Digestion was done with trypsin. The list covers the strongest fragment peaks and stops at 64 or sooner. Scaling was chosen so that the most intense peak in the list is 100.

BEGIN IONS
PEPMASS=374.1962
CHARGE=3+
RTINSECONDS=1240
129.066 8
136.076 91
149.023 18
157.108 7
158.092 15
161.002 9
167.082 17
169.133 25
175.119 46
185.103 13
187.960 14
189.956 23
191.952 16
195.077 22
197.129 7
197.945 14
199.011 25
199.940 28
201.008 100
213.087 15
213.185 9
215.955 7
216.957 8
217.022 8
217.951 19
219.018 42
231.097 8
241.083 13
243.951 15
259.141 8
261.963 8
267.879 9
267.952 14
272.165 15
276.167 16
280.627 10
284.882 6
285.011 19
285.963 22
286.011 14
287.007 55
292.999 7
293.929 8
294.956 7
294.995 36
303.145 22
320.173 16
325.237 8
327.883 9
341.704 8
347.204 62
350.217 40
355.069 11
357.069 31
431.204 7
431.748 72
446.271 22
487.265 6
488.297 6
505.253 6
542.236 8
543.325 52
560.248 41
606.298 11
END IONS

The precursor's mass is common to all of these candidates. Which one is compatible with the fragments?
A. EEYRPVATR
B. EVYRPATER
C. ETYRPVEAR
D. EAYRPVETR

The answer is A. Matched b and y ion counts: 8 for A, 1 for B, 2 for C and 2 for D.

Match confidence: 99%
Assignments: 136.08 [Imm-Y], 431.75 [y7++], 347.20 [y3], 543.33 [y5], 175.12 [y1], 560.25 [b4-H2O], 350.22 [y6++], 446.27 [y4], 276.17 [y2], 158.09 [y1-NH3], 272.17 [y5++], 241.08 [b2-H2O], 280.63 [b4-H2O++], 341.70 [y6-NH3++], 231.10 [a2], 259.14 [y2-NH3], 157.11 [y1-H2O], 487.27 [y8-H2O++]